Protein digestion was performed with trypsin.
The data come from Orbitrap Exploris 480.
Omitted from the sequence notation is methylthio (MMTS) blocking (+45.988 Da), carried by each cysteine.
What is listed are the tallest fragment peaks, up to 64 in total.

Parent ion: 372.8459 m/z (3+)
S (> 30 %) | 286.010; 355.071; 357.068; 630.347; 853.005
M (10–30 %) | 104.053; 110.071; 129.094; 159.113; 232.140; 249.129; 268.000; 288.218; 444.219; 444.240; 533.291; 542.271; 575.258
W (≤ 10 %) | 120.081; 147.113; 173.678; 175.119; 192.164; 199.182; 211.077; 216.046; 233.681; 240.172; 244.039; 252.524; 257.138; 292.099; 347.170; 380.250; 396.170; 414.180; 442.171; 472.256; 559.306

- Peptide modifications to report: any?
  No, none to report.

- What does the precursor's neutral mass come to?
  1115.516 Da, where the mass equals 3 times (m/z − 1.00728).

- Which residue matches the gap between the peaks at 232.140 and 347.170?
  The gap is 115.030, which matches aspartate (D), residue mass 115.027.

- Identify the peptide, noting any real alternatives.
  KEFHMPDGR
Confidence: 0.98
Lower-ranked matches: nothing close

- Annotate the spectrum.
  {"104.053": "immonium M", "110.071": "immonium H", "120.081": "immonium F", "175.119": "y1", "232.140": "y2", "347.170": "y3", "444.219": "y4", "542.271": "b4", "575.258": "y5"}